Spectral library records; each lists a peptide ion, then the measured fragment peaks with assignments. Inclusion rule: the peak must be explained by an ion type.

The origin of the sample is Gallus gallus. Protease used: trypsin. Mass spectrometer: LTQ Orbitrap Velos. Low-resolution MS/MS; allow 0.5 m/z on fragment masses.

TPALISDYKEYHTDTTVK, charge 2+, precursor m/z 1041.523
355.4 0.222 = a4
365.3 0.160 = b4-H2O
383.3 0.286 = b4
448.4 0.595 = y4
449.5 0.187 = y4 M+1
468.3 0.162 = a5
478.4 0.203 = b5-H2O
496.3 0.365 = b5
547.3 0.088 = y9++
563.3 0.215 = y5
664.6 0.294 = y6
665.5 0.075 = y6 M+1
680.5 0.327 = b7-H2O
698.5 0.253 = b7
801.6 0.448 = y7
802.5 0.265 = y7 M+1
833.4 0.106 = a8
861.5 0.105 = b8
946.5 0.210 = y8-H2O
964.5 0.450 = y8
965.4 0.355 = y8 M+1
1093.6 0.757 = y9
1094.7 0.364 = y9 M+1
1100.7 0.095 = b10-H2O
1101.6 0.100 = b10-NH3
1118.6 0.251 = b10
1119.6 0.090 = b10 M+1
1204.6 0.116 = y10-NH3
1221.6 0.572 = y10
1222.6 0.226 = y10 M+1
1281.8 0.218 = b11
1384.7 0.680 = y11
1385.8 0.598 = y11 M+1
1499.8 0.439 = y12
1500.9 0.262 = y12 M+1
1519.9 0.135 = b13
1586.8 0.874 = y13
1587.8 1.000 = y13 M+1
1634.9 0.346 = b14
1636.0 0.427 = b14 M+1
1700.0 0.270 = y14
1701.0 0.257 = y14 M+1
Estimated probability: 99%